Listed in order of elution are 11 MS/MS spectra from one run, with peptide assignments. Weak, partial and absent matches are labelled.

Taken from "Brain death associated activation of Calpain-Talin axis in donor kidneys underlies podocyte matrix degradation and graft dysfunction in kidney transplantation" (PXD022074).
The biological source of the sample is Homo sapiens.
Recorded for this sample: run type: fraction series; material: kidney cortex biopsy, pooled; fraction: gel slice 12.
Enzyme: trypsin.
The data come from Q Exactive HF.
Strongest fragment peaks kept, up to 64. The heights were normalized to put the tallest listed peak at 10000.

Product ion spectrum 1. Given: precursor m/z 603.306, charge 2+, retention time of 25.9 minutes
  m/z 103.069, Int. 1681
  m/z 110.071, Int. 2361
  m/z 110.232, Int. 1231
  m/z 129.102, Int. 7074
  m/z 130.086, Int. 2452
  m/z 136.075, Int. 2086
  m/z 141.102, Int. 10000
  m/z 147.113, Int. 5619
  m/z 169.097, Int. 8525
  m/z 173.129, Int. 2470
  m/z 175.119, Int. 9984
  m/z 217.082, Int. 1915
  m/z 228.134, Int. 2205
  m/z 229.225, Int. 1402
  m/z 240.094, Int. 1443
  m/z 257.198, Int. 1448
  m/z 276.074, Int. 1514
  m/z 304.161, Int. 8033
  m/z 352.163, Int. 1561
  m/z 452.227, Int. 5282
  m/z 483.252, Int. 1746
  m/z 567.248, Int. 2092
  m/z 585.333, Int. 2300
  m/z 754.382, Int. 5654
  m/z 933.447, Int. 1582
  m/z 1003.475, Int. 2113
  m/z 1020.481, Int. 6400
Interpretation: (+26)-AASNLRDNYR
Match confidence: good, 85%
Backbone bonds with an ion: 5 of 9 | From protein: Protein disulfide-isomerase A3 (PDIA3, P30101) | Position in protein: 174-183
Fragment ions:
136.075 → imm Y
141.102 → a2
169.097 → b2
175.119 → y1
228.134 → a3
352.163 → b4-H2O
452.227 → y3
483.252 → b5
567.248 → y4
754.382 → b7
933.447 → y7-NH3
1020.481 → y8-NH3

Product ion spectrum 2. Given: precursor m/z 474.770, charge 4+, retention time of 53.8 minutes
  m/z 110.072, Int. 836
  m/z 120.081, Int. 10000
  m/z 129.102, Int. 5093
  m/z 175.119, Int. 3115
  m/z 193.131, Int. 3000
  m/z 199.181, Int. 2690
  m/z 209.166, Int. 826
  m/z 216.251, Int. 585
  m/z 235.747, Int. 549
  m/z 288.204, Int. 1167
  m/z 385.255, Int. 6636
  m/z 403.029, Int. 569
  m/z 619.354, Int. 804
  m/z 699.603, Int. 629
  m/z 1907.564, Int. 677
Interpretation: KKQIVAEQVMIDHLSR as its M+1 isotope
Match confidence: tentative, 40%
Could also be: IVSGSHDRTLKLWDLR [speculative, 20%]
The fragments do not clearly separate these candidates.
Fragment ions (top candidate):
110.072 → imm H
129.102 → b2 2+
175.119 → y1
193.131 → b3 2+
385.255 → b3

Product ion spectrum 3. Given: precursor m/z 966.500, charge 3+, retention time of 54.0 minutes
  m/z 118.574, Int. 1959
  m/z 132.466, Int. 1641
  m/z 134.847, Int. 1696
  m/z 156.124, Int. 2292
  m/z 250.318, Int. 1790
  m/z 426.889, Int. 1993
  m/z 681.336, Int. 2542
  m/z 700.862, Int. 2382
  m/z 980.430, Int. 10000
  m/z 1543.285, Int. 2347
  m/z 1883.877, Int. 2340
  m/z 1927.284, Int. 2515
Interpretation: EVYALLYSDKKDAPPLLPSDTGQGYR as its M+1 isotope
Match confidence: tentative, 60%
Fragment ions:
681.336 → y6
700.862 → y13 2+
980.430 → y9

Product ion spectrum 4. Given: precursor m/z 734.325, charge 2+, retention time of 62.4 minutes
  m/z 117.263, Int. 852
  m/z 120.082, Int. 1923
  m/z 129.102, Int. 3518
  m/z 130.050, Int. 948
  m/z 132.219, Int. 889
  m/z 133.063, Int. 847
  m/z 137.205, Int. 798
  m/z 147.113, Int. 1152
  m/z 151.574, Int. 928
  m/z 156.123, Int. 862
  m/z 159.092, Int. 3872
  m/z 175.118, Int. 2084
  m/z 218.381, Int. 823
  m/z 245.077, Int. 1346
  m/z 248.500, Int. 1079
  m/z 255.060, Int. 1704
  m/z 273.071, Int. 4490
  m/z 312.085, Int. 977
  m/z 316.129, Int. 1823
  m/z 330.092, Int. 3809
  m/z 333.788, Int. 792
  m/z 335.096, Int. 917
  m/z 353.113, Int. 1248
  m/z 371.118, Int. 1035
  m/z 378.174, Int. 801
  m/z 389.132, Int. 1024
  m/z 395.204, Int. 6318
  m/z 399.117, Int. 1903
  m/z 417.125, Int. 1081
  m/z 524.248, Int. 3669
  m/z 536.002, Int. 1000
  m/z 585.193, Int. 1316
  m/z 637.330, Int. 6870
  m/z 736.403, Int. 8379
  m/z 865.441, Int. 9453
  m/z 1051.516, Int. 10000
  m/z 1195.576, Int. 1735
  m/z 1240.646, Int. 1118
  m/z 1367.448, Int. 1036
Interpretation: (ac)-DDGSWEVIEGYR
Match confidence: good, 85%
Backbone bonds with an ion: 9 of 11
Fragment ions:
130.050 → a1
159.092 → imm W
175.118 → y1
245.077 → a2
255.060 → b2-H2O
273.071 → b2
312.085 → b3-H2O
316.129 → int(WE)
330.092 → b3
378.174 → y3-NH3
389.132 → a4
395.204 → y3
399.117 → b4-H2O
417.125 → b4
524.248 → y4
585.193 → b5-H2O
637.330 → y5
736.403 → y6
865.441 → y7
1051.516 → y8
1195.576 → y10

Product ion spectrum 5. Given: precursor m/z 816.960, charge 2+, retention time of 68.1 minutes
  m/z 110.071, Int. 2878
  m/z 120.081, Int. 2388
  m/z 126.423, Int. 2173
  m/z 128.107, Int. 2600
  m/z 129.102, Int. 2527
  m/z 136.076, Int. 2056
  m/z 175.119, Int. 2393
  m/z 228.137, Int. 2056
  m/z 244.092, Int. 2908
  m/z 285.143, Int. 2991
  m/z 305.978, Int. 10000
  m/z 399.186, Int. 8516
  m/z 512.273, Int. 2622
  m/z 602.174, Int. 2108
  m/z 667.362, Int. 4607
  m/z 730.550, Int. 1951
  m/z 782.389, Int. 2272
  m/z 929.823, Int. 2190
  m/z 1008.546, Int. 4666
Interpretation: (ac)-LENLLLLDLQHNR
Match confidence: good, 85%
Backbone bonds with an ion: 7 of 12 | From protein: Prolargin (PRELP, P51888) | Position in protein: 194-206
Fragment ions:
110.071 → imm H
128.107 → a1
175.119 → y1
244.092 → int(EN)
285.143 → b2
399.186 → b3
512.273 → b4
667.362 → y5
782.389 → y6
1008.546 → y8

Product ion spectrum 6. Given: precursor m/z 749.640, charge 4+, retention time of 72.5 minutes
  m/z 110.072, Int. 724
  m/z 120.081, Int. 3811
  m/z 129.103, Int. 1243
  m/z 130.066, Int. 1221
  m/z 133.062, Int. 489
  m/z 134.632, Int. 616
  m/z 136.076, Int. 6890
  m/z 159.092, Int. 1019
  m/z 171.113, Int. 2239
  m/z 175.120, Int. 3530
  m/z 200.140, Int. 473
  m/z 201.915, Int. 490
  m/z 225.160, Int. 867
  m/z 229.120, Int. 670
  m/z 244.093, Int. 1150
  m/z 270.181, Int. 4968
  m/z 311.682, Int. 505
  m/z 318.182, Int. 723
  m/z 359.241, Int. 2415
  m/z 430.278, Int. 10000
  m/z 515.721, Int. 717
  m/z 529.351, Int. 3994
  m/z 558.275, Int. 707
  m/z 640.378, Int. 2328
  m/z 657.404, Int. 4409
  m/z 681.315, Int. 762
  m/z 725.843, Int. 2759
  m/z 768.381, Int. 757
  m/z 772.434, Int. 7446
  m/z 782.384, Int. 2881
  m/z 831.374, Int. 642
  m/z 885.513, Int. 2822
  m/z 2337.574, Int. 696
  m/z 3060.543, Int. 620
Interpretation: LGVLGFFSTGDKHATGNWGYLDQVAALR as its M+2 isotope
Match confidence: fair, 80%
Could also be: LGVLGFFSTGDKHATGN(deam)WGYLDQVAALR as its M+1 isotope [speculative, 10%]
The extra dalton could be deamidation or an isotope peak.
From protein: Cocaine esterase (CES2, O00748) | Position in protein: 179-206
Fragment ions (top candidate):
110.072 → imm H
120.081 → imm F
136.076 → imm Y
159.092 → imm W
171.113 → b2
175.120 → y1
229.120 → int(LD)
244.093 → int(DQ)
270.181 → b3
318.182 → int(LGF)
359.241 → y3
430.278 → y4
529.351 → y5
640.378 → y6-NH3
657.404 → y6
772.434 → y7
885.513 → y8

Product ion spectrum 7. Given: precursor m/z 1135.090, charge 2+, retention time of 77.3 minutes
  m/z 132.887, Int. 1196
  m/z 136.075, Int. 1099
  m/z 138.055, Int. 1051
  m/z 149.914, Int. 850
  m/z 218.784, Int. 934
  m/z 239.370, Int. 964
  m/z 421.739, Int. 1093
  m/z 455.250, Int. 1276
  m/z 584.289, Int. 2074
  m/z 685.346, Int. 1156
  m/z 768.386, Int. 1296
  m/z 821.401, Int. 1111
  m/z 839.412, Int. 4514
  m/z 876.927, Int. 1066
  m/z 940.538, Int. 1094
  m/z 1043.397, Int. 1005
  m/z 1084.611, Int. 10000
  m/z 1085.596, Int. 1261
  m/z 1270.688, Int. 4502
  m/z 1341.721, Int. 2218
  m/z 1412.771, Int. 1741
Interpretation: (ac)-LIDAETTAAAWPNVAAVSITGR
Match confidence: tentative, 40%
Fragment ions:
455.250 → b4
584.289 → b5
685.346 → b6
768.386 → b7-H2O
839.412 → b8-H2O
1084.611 → y11
1270.688 → y12
1341.721 → y13
1412.771 → y14

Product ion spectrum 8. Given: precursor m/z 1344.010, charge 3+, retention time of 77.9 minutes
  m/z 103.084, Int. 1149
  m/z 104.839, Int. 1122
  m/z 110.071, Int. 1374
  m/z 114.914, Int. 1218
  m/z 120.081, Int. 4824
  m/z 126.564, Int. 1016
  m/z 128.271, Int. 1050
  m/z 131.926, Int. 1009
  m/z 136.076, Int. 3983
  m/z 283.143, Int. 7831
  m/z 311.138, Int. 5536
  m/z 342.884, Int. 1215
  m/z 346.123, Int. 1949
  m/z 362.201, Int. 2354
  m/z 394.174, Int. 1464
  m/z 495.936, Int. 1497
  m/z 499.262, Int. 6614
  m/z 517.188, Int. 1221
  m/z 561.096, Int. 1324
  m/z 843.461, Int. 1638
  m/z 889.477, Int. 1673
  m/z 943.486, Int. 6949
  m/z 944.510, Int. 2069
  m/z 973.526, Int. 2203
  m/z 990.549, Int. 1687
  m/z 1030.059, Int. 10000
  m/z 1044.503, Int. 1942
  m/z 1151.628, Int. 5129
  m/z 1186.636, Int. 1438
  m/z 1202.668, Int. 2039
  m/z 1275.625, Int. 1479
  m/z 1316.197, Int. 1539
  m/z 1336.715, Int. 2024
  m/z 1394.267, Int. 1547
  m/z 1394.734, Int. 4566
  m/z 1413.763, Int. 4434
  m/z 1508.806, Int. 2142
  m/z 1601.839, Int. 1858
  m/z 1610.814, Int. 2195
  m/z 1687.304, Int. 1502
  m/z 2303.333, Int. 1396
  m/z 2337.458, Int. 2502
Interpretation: FYTEDGNWDLVGN(deam)NTPIFFIRDPILFPSFIHSQK as its M+1 isotope
Match confidence: tentative, 40%
Could also be: FYTEDGNWDLVGNN(deam)TPIFFIRDPILFPSFIHSQK as its M+1 isotope [speculative, 35%]; FYTEDGNWDLVGNNTPIFFIRDPILFPSFIHSQK as its M+2 isotope [speculative, 10%]
The extra dalton could be deamidation or an isotope peak.
From protein: Catalase (CAT, P04040) | Position in protein: 136-169
Fragment ions (top candidate):
110.071 → imm H
120.081 → imm F
136.076 → imm Y
283.143 → a2
311.138 → b2
346.123 → int(TED)
362.201 → y3
394.174 → b3-H2O
499.262 → y4
943.486 → y8
1151.628 → y19 2+
1186.636 → y10-NH3
1336.715 → y23-NH3 2+
1394.734 → y24 2+
1413.763 → y12
1508.806 → y26 2+
1601.839 → y27 2+

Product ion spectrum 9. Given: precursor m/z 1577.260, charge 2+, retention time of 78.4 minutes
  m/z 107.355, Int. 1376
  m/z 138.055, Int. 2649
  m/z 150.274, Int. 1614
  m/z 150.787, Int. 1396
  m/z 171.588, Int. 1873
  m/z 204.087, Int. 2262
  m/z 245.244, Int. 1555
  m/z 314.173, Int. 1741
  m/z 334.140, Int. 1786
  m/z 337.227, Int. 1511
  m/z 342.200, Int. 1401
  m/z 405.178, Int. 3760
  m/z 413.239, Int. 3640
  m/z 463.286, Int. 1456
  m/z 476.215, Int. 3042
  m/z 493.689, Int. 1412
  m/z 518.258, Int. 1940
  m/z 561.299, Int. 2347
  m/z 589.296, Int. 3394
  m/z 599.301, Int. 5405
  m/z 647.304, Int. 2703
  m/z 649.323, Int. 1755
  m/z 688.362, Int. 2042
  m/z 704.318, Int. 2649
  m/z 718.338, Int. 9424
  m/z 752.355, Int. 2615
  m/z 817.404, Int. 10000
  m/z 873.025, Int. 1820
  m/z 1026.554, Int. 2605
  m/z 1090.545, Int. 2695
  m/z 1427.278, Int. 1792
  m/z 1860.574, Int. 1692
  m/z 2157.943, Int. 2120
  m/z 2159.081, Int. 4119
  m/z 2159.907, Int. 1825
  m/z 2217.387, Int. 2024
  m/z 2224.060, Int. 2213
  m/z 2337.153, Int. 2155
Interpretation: AFADALEVIPMALSENSGMNPIQTM(ox)TEVR as its M+2 isotope
Match confidence: fair, 65%
Could also be: AFADALEVIPMALSENSGMN(deam)PIQTM(ox)TEVR as its M+1 isotope [speculative, 10%]; AFADALEVIPMALSEN(deam)SGMNPIQTM(ox)TEVR as its M+1 isotope [speculative, 10%]
The extra dalton could be deamidation or an isotope peak.
From protein: T-complex protein 1 subunit epsilon (CCT5, P48643) | Position in protein: 450-478
Fragment ions (top candidate):
334.140 → int(FAD)
342.200 → int(LEV)
405.178 → b4
413.239 → int(ALEV)
476.215 → b5
561.299 → a6
589.296 → b6
688.362 → y6-CH4SO
718.338 → b7
752.355 → y6
817.404 → b8
1026.554 → y9-CH4SO
1090.545 → y9

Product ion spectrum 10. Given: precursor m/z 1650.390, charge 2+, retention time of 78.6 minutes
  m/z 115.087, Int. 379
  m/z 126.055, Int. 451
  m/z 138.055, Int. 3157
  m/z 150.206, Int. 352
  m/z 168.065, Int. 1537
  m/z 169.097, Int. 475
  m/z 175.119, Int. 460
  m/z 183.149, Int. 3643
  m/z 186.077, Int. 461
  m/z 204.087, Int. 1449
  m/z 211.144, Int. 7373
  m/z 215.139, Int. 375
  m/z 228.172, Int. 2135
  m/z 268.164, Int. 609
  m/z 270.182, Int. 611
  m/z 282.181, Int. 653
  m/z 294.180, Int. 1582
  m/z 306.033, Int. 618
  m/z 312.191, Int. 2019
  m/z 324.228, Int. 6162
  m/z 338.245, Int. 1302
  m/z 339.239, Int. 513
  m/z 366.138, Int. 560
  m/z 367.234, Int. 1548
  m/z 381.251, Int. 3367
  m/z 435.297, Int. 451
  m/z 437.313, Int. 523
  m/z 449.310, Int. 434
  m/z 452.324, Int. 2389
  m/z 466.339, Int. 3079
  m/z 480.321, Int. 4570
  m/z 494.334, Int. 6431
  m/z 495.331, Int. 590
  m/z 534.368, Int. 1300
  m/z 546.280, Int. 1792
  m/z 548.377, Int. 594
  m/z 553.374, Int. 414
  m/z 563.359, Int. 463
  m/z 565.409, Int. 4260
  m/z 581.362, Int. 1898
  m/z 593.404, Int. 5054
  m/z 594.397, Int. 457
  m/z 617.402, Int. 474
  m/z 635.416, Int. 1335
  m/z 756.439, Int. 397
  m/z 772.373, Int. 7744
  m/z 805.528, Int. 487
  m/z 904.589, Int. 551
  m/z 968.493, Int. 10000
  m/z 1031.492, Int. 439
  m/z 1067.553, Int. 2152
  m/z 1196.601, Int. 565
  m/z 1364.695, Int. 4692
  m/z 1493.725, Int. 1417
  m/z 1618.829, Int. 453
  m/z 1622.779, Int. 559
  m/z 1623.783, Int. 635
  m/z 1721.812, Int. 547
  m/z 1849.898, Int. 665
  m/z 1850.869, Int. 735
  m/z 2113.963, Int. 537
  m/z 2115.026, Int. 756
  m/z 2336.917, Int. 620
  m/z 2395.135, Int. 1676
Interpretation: LGVPLLPLTPAIYTGAVEEPAEVPVPEQGWR as its M+1 isotope
Match confidence: firm, 99%
Backbone bonds with an ion: 15 of 30 | From protein: Malonate--CoA ligase ACSF3, mitochondrial (ACSF3, Q4G176) | Position in protein: 163-193
Fragment ions:
175.119 → y1
270.182 → b3
282.181 → int(PAI)
294.180 → int(PVP)
312.191 → int(PLT)
324.228 → int(PLL)
339.239 → a4
367.234 → b4
437.313 → int(LLPL)
452.324 → a5
480.321 → b5
534.368 → int(PLLPL)
546.280 → y4
565.409 → a6
593.404 → b6
635.416 → int(PLLPLT)
772.373 → y6
904.589 → b9
968.493 → y8
1067.553 → y9
1196.601 → y10
1364.695 → y12
1493.725 → y13
1622.779 → y14
1623.783 → y14 isotope
1849.898 → y17

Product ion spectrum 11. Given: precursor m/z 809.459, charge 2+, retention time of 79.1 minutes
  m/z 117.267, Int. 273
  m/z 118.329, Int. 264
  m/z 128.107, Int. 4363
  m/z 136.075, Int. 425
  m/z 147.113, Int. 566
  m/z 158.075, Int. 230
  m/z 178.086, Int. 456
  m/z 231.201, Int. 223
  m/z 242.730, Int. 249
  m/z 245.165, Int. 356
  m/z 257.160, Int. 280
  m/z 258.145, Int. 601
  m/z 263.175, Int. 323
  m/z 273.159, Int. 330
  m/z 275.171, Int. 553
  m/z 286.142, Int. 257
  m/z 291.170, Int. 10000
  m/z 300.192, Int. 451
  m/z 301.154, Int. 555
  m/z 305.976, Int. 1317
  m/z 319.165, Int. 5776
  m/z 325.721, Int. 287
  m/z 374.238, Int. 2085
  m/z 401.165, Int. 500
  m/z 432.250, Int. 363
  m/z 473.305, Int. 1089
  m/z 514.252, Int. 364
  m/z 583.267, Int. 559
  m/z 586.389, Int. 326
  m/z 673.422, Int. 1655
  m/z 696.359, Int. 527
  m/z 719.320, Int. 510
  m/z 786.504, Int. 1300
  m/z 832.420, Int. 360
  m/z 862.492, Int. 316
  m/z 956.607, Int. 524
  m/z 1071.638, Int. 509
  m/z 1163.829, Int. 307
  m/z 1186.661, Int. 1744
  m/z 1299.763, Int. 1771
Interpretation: (ac)-IYIDDGLISLVVQK
Match confidence: good, 85%
Backbone bonds with an ion: 12 of 13 | From protein: Pyruvate kinase PKLR (PKLR, P30613) | Position in protein: 217-230
Fragment ions:
128.107 → a1
136.075 → imm Y
147.113 → y1
257.160 → y2-H2O
258.145 → y2-NH3
275.171 → y2
291.170 → a2
300.192 → int(SLV)
301.154 → b2-H2O
319.165 → b2
374.238 → y3
401.165 → int(IDDG)
432.250 → b3
473.305 → y4
586.389 → y5
673.422 → y6
719.320 → b6
786.504 → y7
832.420 → b7
956.607 → y9
1071.638 → y10
1186.661 → y11
1299.763 → y12